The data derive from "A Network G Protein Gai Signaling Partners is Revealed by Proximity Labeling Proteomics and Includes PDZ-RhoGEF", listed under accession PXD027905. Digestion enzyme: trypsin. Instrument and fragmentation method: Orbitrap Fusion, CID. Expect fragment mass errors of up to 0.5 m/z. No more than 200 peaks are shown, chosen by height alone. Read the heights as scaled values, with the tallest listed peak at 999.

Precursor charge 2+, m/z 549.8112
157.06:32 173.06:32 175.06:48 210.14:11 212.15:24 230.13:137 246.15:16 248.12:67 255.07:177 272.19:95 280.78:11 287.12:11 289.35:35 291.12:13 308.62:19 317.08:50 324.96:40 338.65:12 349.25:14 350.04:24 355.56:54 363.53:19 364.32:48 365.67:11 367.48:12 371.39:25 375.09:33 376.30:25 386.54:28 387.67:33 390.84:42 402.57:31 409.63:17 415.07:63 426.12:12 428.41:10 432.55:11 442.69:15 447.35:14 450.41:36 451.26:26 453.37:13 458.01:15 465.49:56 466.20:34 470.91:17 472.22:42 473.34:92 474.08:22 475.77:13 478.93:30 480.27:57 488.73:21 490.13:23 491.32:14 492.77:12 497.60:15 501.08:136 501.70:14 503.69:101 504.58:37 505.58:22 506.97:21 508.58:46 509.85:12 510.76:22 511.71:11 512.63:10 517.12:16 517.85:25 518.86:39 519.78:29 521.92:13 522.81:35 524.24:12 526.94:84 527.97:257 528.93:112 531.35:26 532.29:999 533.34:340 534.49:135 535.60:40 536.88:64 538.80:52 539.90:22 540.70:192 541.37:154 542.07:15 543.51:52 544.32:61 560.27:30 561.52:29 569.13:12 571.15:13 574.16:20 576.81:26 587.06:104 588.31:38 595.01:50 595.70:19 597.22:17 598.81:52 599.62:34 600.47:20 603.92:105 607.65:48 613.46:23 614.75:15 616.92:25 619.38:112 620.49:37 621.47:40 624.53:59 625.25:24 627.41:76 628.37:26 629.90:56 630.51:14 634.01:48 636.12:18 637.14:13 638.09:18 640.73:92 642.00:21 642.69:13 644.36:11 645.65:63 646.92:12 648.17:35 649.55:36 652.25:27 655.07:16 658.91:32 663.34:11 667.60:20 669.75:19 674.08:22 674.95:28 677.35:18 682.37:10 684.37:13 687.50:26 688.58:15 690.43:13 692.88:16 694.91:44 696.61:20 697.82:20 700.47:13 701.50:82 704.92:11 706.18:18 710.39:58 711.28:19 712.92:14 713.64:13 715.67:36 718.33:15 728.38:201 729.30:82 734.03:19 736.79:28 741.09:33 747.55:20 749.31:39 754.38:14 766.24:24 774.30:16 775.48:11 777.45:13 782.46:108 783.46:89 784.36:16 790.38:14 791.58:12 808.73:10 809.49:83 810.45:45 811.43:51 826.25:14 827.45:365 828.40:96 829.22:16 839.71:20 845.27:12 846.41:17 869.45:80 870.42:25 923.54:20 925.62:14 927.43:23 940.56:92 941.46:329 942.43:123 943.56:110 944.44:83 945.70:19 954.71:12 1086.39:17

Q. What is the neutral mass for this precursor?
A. 1097.608 Da, the result of (m/z minus 1.00728) times 2.

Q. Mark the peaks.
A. 175.06 y1, 272.19 y2, 472.22 y4, 619.38 y5, 782.46 y6, 480.27 b2, 627.41 b3, 728.38 b4, 827.45 b5, 255.07 y2-NH3, 710.39 b4-H2O, 809.49 b5-H2O, 540.70 prec-H2O++, 620.49 y5 M+1, 628.37 b3 M+1, 711.28 b4-H2O M+1, 729.30 b4 M+1, 810.45 b5-H2O M+1, 828.40 b5 M+1

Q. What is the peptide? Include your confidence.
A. [+229.1629]-SYFTVPR
Reliability: 99%

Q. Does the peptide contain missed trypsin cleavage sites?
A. There are none.